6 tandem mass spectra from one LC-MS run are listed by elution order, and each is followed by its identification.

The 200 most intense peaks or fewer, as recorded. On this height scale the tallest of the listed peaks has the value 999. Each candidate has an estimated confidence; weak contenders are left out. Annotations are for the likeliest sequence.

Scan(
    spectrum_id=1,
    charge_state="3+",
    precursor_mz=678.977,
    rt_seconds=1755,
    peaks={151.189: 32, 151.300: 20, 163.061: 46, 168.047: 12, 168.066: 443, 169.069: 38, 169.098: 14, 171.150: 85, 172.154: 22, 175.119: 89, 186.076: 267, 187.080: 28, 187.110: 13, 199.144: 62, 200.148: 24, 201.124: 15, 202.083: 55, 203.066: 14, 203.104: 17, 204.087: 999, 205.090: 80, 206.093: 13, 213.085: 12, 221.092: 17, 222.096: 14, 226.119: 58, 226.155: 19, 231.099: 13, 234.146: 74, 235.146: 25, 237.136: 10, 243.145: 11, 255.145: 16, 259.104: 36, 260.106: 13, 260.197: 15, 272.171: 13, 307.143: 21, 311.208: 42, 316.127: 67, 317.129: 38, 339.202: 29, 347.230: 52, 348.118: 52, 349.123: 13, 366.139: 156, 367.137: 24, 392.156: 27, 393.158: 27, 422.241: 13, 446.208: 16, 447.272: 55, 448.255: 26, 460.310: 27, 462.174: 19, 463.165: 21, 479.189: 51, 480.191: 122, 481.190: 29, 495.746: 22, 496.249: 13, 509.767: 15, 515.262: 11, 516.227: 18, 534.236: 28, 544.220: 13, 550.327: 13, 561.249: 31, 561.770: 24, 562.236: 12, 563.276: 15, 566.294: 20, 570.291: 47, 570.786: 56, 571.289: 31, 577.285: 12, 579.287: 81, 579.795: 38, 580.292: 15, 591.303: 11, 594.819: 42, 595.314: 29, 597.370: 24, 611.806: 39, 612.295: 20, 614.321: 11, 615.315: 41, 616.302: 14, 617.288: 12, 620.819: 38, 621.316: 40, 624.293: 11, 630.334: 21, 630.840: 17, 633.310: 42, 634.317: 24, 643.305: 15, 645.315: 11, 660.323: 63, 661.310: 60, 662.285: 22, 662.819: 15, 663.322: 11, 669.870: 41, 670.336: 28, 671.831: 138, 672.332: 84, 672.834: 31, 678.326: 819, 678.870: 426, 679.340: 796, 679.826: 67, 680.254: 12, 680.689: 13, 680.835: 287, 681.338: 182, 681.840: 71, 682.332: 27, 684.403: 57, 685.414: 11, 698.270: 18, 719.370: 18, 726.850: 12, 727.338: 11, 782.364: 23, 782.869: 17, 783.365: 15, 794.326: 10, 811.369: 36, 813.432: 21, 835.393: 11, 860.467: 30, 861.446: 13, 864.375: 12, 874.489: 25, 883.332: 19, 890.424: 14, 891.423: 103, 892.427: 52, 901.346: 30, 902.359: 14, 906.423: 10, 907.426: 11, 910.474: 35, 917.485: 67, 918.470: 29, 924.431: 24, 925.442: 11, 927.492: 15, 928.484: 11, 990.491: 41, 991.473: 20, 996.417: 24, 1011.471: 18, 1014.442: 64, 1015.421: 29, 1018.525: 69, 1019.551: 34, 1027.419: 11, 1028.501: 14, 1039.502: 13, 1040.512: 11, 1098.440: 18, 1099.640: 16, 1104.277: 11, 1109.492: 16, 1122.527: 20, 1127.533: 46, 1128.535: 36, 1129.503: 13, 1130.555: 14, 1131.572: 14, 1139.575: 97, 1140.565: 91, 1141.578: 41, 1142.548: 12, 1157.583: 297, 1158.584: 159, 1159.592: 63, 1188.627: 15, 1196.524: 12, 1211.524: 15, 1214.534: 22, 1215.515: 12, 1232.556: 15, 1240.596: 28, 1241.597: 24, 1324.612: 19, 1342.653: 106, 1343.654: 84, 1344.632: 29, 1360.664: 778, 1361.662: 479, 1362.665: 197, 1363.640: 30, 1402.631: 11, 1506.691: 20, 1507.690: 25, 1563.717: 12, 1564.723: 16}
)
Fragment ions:
HexNAc-2H2O 168.066
HexNAc-2H2O 13C 169.069
HexNAc-H2O 186.076
HexNAc-H2O 13C 187.080
int(LS) 201.124
a2 203.104
HexNAc 204.087
HexNAc 13C 205.090
HexNAc 13C2 206.093
y2 234.146
y2 13C 235.146
y3 347.230
HexHexNAc 366.139
y4 460.310
Y0++ 579.287
Y0++ 13C 579.795
Y0++ 13C2 580.292
y5 597.370
Y1++ 680.835
Y1++ 13C 681.338
Y1++ 13C2 681.840
y6 684.403
b6 698.270
Y2++ 782.364
Y2++ 13C 782.869
a7 783.365
b7 811.369
y7 813.432
y8-NH3 910.474
b8 924.431
b8 13C 925.442
b9 1011.471
Y0 1157.583
Y0 13C 1158.584
Y0 13C2 1159.592
Y1 1360.664
Y1 13C 1361.662
Y1 13C2 1362.665
Y1+Fuc 1506.691
Y1+Fuc 13C 1507.690
Proposed peptides:
- ETNESHILSK, glycosylated (about 876 Da of glycan, composition uncertain), taking the precursor as the M+1 isotope peak [90%]

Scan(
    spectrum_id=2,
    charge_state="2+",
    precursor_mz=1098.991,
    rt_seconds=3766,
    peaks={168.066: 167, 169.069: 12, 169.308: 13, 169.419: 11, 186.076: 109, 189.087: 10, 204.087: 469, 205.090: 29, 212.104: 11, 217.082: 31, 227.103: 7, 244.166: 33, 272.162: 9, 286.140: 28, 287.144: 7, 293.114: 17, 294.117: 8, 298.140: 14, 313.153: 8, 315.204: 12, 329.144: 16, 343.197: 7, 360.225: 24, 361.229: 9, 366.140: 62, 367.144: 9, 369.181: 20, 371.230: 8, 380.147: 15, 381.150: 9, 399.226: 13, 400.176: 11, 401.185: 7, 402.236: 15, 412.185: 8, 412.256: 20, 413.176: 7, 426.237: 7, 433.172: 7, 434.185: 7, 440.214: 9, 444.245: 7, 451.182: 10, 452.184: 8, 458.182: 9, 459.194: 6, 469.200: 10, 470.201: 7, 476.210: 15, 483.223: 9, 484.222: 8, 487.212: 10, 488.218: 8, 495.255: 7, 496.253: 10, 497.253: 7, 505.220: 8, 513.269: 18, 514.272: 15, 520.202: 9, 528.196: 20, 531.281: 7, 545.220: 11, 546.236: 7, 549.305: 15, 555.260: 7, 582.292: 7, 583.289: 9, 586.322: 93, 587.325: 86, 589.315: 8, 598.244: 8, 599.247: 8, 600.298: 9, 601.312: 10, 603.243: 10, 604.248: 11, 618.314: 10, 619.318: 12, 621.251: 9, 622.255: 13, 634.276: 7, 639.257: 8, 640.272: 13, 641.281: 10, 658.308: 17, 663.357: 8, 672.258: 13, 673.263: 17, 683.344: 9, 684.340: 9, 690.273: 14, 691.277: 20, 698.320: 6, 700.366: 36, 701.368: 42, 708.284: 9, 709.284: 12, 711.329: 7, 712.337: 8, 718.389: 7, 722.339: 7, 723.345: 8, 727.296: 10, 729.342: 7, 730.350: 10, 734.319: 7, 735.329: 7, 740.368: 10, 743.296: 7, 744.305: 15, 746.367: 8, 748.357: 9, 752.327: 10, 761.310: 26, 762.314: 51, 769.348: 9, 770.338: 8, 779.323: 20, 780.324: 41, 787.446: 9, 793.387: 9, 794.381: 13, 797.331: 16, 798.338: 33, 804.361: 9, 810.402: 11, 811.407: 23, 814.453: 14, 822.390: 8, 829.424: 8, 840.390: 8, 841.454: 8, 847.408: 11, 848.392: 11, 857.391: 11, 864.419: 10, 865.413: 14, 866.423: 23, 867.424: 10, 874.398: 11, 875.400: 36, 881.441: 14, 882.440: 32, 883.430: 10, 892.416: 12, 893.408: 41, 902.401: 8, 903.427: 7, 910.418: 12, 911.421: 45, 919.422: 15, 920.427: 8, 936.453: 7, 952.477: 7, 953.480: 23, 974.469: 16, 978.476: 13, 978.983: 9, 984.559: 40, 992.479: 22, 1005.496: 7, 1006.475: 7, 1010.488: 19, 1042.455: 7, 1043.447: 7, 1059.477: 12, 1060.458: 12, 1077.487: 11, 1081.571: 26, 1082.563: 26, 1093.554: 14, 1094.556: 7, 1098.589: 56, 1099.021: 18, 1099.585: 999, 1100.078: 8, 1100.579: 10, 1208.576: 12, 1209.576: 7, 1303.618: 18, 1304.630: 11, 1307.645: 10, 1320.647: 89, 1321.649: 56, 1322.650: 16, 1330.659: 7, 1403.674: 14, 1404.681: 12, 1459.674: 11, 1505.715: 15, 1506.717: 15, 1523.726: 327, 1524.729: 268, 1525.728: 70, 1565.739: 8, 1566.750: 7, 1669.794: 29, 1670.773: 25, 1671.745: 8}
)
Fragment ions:
HexNAc-2H2O 168.066
HexNAc-2H2O 13C 169.069
HexNAc-H2O 186.076
a2 189.087
HexNAc 204.087
HexNAc 13C 205.090
b2 217.082
y2 244.166
b3-H2O 298.140
y3 315.204
int(VDN) 329.144
HexHexNAc 366.140
HexHexNAc 13C 367.144
y4 402.236
Hex2HexNAc 528.196
b5 545.220
y5 549.305
b6 658.308
b8 919.422
b8 13C 920.427
b10-H2O 1059.477
b10-NH3 1060.458
b10 1077.487
Y0 1320.647
Y0 13C 1321.649
Y0 13C2 1322.650
Y1 1523.726
Y1 13C 1524.729
Y1 13C2 1525.728
Y1+Fuc 1669.794
Proposed peptides:
- SEVDNIN[Glycan:HexNAc2Hex2Fuc1]FSAPK [90%]

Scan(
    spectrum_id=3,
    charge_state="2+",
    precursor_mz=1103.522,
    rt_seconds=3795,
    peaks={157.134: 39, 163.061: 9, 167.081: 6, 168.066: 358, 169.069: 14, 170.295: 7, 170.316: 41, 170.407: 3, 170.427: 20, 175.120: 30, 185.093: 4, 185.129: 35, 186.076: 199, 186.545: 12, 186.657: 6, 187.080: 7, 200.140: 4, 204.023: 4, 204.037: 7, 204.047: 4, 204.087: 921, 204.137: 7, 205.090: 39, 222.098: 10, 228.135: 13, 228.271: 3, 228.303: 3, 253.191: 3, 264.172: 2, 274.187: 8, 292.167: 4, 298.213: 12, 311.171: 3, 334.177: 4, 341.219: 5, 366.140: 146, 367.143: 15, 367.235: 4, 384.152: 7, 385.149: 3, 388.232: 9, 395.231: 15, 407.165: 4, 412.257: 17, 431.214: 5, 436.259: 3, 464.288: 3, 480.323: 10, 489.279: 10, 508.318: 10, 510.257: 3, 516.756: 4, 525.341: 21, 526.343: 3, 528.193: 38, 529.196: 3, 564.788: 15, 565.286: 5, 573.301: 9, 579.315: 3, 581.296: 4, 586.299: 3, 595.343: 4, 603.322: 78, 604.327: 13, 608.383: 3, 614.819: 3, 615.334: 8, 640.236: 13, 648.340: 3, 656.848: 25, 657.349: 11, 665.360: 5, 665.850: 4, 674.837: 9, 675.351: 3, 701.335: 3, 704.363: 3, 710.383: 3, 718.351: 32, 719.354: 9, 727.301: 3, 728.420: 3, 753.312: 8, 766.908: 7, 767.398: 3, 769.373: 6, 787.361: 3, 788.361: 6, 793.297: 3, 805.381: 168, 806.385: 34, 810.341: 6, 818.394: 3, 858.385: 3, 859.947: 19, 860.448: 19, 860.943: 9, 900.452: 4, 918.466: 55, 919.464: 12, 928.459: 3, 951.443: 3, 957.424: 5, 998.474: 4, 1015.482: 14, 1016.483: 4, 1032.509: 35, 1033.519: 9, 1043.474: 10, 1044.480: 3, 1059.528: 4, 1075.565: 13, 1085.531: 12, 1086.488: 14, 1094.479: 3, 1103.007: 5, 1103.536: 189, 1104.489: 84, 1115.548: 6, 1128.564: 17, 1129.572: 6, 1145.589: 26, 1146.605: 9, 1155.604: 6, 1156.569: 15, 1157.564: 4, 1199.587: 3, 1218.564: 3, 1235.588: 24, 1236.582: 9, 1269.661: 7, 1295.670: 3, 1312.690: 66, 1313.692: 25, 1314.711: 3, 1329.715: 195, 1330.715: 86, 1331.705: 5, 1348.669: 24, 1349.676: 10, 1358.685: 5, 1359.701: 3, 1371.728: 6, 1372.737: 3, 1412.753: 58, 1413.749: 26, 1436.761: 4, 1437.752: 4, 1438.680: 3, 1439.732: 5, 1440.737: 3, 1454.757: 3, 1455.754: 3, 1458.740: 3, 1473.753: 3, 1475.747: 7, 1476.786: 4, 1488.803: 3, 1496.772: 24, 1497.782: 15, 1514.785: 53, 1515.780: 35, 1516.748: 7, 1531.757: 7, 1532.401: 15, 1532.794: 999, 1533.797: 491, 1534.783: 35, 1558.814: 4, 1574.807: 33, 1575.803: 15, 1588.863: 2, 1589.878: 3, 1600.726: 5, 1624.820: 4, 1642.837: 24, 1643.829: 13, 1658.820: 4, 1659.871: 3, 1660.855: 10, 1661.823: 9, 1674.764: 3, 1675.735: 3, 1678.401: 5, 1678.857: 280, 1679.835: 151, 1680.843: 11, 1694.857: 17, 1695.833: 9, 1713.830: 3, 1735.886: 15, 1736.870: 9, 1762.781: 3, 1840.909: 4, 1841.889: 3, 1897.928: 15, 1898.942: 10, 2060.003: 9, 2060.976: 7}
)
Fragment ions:
a2 157.134
HexNAc-2H2O 168.066
HexNAc-2H2O 13C 169.069
y1 175.120
b2 185.129
HexNAc-H2O 186.076
HexNAc-H2O 13C 187.080
int(IN-CO) 200.140
HexNAc 204.087
HexNAc 13C 205.090
int(IN) 228.135
b3 298.213
int(IIN) 341.219
HexHexNAc 366.140
HexHexNAc 13C 367.143
b4-NH3 395.231
b4 412.257
y4 489.279
b5 525.341
b5 13C 526.343
Hex2HexNAc 528.193
Hex2HexNAc 13C 529.196
y10-NH3++ 564.788
y10-NH3++ 13C 565.286
y5 603.322
y5 13C 604.327
y6 718.351
y6 13C 719.354
y7 805.381
y7 13C 806.385
y8 918.466
y8 13C 919.464
y9-NH3 1015.482
y9-NH3 13C 1016.483
y9 1032.509
y9 13C 1033.519
y10-NH3 1128.564
y10-NH3 13C 1129.572
y10 1145.589
Y0 1329.715
Y0 13C 1330.715
Y1 1532.794
Y1 13C 1533.797
Y1+Fuc 1678.857
Y2 1735.886
Y3 1897.928
Y3 13C 1898.942
Proposed peptides:
- AIIN[Glycan:HexNAc2Hex2Fuc1]ISDNTNVR [90%]

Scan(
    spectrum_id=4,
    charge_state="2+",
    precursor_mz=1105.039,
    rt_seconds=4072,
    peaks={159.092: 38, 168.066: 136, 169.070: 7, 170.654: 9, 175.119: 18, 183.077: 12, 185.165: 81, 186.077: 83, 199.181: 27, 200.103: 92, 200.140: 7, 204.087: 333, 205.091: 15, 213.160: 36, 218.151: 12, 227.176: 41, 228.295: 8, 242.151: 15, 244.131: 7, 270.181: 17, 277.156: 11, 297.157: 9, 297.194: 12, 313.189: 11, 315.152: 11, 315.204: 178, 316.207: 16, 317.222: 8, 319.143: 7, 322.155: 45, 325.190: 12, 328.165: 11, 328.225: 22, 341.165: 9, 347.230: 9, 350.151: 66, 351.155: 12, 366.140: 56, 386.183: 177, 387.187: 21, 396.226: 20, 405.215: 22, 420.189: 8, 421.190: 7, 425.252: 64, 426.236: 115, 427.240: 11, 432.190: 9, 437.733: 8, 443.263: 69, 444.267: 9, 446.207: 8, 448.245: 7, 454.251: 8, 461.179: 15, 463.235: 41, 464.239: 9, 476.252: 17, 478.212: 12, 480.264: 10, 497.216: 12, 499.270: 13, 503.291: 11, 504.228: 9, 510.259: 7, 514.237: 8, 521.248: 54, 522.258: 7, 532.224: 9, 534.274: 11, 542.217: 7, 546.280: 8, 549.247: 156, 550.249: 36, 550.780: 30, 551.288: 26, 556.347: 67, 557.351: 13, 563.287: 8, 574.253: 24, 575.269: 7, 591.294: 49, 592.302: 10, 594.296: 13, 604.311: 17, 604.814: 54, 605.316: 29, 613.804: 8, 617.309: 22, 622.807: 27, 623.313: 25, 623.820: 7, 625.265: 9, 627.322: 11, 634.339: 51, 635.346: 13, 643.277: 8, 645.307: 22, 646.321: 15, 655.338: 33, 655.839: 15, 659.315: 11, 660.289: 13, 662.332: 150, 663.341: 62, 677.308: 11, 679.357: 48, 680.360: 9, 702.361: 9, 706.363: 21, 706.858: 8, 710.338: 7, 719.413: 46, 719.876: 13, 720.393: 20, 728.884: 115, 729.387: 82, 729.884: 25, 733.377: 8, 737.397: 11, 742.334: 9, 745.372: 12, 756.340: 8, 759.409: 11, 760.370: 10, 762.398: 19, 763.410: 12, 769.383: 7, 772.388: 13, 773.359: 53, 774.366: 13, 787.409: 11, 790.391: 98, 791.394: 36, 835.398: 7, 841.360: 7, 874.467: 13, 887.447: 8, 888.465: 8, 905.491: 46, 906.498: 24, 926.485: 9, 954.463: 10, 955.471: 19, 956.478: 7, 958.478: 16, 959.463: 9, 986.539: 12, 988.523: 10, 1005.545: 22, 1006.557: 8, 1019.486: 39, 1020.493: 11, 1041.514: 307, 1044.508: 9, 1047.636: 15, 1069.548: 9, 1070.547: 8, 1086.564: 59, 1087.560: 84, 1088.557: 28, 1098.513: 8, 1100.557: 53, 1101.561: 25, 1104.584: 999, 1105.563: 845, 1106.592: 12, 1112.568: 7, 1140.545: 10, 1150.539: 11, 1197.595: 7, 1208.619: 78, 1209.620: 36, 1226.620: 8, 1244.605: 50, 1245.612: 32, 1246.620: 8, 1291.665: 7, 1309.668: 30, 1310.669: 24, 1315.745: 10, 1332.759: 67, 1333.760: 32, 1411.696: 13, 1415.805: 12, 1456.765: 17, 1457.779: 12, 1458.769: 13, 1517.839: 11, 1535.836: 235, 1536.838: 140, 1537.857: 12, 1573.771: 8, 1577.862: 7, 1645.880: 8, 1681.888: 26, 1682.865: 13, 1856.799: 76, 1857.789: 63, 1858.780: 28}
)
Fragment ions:
HexNAc-2H2O 168.066
HexNAc-2H2O 13C 169.070
HexNAc-H2O 186.077
a2 199.181
HexNAc 204.087
HexNAc 13C 205.091
b2 227.176
b3 328.225
HexHexNAc 366.140
y7++ 426.236
int(PGQY) 446.207
int(PGQYNV) 659.315
b9 986.539
y9 1005.545
y9 13C 1006.557
Y0 1332.759
Y0 13C 1333.760
Y1 1535.836
Y1 13C 1536.838
Y1+Fuc 1681.888
Proposed peptides:
- LLTPGQYN[Glycan:HexNAc2Hex2Fuc1]VTVK [90%]

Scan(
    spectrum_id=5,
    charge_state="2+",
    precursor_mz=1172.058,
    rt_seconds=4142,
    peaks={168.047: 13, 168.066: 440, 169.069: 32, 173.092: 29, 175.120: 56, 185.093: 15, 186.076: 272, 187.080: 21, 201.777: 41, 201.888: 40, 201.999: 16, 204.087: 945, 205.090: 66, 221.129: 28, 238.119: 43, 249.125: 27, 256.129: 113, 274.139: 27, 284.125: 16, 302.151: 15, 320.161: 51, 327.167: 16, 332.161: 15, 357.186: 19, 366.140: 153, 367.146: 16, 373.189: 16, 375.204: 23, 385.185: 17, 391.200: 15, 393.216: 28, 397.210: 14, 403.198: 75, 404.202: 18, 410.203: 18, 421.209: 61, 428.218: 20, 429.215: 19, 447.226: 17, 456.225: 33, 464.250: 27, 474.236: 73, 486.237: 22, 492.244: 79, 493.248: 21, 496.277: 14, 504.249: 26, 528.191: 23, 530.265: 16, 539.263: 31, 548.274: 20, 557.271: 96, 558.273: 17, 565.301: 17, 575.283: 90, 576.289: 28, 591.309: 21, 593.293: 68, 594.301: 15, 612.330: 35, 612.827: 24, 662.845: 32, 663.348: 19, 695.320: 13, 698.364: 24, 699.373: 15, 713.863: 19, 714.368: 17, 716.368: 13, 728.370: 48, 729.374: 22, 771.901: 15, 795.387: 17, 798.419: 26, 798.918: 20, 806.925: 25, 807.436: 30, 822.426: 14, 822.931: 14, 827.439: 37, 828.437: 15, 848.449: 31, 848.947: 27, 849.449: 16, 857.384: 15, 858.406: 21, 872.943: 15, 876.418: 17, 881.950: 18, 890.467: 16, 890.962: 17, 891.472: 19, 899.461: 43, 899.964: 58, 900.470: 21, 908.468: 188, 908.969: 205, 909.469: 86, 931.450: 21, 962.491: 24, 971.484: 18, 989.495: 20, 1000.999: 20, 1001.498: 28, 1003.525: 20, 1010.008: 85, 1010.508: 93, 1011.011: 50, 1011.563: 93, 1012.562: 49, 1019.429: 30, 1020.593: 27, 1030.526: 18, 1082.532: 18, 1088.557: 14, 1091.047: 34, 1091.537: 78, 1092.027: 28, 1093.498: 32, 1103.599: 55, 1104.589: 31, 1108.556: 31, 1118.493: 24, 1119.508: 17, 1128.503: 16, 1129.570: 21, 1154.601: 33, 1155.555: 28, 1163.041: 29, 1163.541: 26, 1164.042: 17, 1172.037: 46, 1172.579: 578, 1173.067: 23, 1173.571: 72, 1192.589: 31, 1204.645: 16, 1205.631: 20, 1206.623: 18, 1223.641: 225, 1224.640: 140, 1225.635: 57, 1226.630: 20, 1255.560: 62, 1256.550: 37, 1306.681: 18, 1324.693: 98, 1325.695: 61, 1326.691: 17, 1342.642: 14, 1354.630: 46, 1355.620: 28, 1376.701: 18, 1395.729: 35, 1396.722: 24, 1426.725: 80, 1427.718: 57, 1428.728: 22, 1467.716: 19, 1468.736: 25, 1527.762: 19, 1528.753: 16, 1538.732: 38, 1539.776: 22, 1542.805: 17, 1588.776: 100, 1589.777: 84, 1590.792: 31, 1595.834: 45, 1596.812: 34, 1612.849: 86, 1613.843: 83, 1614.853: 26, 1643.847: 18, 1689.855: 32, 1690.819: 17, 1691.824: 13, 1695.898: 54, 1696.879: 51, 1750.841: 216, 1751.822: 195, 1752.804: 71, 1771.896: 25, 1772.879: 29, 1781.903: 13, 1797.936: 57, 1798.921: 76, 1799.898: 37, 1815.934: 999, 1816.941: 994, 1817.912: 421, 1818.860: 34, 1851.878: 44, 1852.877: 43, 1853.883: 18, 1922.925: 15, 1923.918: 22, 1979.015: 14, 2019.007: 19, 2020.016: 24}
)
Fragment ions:
HexNAc-2H2O 168.066
HexNAc-2H2O 13C 169.069
b2 173.092
y1 175.120
HexNAc-H2O 186.076
HexNAc-H2O 13C 187.080
HexNAc 204.087
HexNAc 13C 205.090
int(TF-CO) 221.129
int(TF) 249.125
b3-H2O 256.129
b3 274.139
int(PDA) 284.125
int(TFA-H2O) 302.151
int(TFA) 320.161
HexHexNAc 366.140
HexHexNAc 13C 367.146
a4 393.216
int(PDAI) 397.210
b4-H2O 403.198
b4-H2O 13C 404.202
b4 421.209
a5 464.250
b5-H2O 474.236
b5 492.244
b5 13C 493.248
int(PDAIV) 496.277
Hex2HexNAc 528.191
a6 565.301
b6-H2O 575.283
b6-H2O 13C 576.289
b6 593.293
b6 13C 594.301
b13++ 662.845
b13++ 13C 663.348
Y0++ 806.925
b9-H2O 858.406
Y1++ 908.468
Y1++ 13C 908.969
Y1++ 13C2 909.469
b10 989.495
y9-NH3 1003.525
Y2++ 1010.008
Y2++ 13C 1010.508
Y2++ 13C2 1011.011
y10-H2O 1103.599
y10-NH3 1104.589
b13 1324.693
b13 13C 1325.695
b13 13C2 1326.691
Y0 1612.849
Y0 13C 1613.843
Y0 13C2 1614.853
Y1 1815.934
Y1 13C 1816.941
Y2 2019.007
Y2 13C 2020.016
Proposed peptides:
- ATTFATPDAIVHVN[Glycan:HexNAc2Hex2]R [90%]

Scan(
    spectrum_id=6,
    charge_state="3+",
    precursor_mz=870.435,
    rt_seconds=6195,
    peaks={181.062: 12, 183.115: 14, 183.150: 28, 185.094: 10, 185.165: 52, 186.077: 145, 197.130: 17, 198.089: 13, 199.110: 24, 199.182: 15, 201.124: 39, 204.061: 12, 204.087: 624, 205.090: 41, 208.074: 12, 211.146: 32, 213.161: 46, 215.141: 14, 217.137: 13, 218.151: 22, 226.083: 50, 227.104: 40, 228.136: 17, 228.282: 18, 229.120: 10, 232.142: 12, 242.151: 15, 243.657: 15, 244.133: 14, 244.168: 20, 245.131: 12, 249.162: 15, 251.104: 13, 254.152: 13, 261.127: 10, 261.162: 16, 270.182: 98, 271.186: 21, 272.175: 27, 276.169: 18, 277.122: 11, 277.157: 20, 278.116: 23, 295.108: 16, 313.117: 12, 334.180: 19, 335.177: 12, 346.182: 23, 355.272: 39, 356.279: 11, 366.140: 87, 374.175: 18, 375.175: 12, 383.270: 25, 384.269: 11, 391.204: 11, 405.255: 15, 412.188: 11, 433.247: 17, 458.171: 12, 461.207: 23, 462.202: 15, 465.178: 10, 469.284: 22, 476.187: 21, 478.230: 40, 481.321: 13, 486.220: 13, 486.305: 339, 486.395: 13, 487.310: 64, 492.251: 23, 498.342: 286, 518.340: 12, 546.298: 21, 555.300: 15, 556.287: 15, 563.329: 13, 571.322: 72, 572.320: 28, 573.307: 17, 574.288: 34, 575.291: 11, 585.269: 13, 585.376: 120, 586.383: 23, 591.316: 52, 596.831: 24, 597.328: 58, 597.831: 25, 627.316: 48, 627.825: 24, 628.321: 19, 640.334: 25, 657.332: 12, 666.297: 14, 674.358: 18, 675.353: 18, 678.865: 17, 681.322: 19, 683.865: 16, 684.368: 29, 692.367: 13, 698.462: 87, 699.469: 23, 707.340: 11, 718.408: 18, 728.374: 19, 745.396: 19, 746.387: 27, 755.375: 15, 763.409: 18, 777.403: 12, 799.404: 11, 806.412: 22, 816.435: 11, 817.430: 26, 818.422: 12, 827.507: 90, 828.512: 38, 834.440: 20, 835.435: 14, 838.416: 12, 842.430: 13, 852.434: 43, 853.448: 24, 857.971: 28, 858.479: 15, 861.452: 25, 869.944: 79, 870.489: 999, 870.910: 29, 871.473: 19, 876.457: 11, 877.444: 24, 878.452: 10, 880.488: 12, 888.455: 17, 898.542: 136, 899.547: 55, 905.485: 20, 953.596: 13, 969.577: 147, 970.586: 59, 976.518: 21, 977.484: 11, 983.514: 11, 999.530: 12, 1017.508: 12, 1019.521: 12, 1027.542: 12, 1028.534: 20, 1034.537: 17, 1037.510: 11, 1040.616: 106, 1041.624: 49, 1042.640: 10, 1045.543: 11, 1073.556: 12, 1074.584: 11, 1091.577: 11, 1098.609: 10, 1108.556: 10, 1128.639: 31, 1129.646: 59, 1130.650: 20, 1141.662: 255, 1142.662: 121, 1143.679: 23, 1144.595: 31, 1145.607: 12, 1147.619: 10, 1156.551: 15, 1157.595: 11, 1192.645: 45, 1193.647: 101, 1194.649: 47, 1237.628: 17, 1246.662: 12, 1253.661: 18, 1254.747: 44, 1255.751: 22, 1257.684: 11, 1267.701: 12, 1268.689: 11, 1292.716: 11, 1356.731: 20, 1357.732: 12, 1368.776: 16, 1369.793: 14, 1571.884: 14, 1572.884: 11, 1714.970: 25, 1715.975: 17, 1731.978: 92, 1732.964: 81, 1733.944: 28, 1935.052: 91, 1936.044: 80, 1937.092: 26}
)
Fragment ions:
int(PL-CO) 183.150
int(LV-CO) 185.165
HexNAc-H2O 186.077
int(VP) 197.130
b2 201.124
HexNAc 204.087
HexNAc 13C 205.090
int(PL) 211.146
int(LV) 213.161
int(IT) 215.141
int(NI) 228.136
y4++ 243.657
y2 276.169
int(YN) 278.116
b3-H2O 346.182
HexHexNAc 366.140
y7-H2O++ 405.255
b4-NH3 461.207
y4-NH3 469.284
b4 478.230
y4 486.305
y4 13C 487.310
int(TYNI) 492.251
b5-H2O 573.307
b5-NH3 574.288
b5-NH3 13C 575.291
y5 585.376
y5 13C 586.383
b5 591.316
b6-H2O 674.358
y6 698.462
y6 13C 699.469
b7-H2O 745.396
b7 763.409
y7 827.507
y7 13C 828.512
b8 834.440
b9-NH3 888.455
y8 898.542
y8 13C 899.547
b9 905.485
y9 969.577
y9 13C 970.586
y10 1040.616
y10 13C 1041.624
y11 1141.662
y11 13C 1142.662
y12 1254.747
y12 13C 1255.751
y13 1368.776
Y0 1731.978
Y1 1935.052
Y1 13C 1936.044
Proposed peptides:
- VTYNITAAAELVPLTR carrying about 876 Da of N-glycan of unsettled composition, taking the precursor as the M+1 isotope peak [90%]

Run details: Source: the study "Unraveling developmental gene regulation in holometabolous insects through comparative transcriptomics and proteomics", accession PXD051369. The material is from Bombyx mori. The sample: material: whole animal; time: pupa, day 3 post-pupation; stage: pupa. For digestion, trypsin was used. Data were collected with HCD fragmentation on Orbitrap Exploris 480.